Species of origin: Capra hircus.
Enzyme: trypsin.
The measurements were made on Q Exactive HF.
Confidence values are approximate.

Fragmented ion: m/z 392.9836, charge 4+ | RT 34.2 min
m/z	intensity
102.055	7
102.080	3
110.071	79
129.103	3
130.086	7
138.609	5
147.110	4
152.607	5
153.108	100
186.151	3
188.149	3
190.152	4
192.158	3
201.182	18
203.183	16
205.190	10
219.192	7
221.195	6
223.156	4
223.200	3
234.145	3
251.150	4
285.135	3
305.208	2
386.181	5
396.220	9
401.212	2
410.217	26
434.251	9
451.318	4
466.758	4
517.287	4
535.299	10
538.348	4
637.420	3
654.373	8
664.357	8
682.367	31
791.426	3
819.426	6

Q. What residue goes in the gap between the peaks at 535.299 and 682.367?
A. The match is phenylalanine (F): gap 147.068, residue mass 147.068.

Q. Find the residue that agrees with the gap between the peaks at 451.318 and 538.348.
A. The match is serine (S): gap 87.030, residue mass 87.032.

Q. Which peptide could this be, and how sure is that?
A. [+304.2054]-ETFHLVSK[+304.2054]
ID confidence: confident

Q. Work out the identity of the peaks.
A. 102.055 = immonium E, 110.071 = immonium H, 223.156 = int(HL-CO), 251.150 = int(HL), 285.135 = int(FH), 386.181 = int(TFH), 401.212 = b4-H2O++, 410.217 = b4++, 434.251 = b1, 451.318 = y1, 466.758 = b5++, 517.287 = b2-H2O, 535.299 = b2, 538.348 = y2, 637.420 = y3, 654.373 = a3, 664.357 = b3-H2O, 682.367 = b3, 791.426 = a4, 819.426 = b4

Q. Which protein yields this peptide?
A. Adaptor related protein complex 3 subunit sigma 1 (AP3S1, A0A452DPL8), residues 34 to 41; the same sequence is also encoded elsewhere (other genes: 1).

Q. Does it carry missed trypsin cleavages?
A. Count: 0.

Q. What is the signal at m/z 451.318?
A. m/z 451.318 is labelled y1, which refers to the last residue (K), charge 1+.

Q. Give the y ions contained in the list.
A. y1, y2 and y3.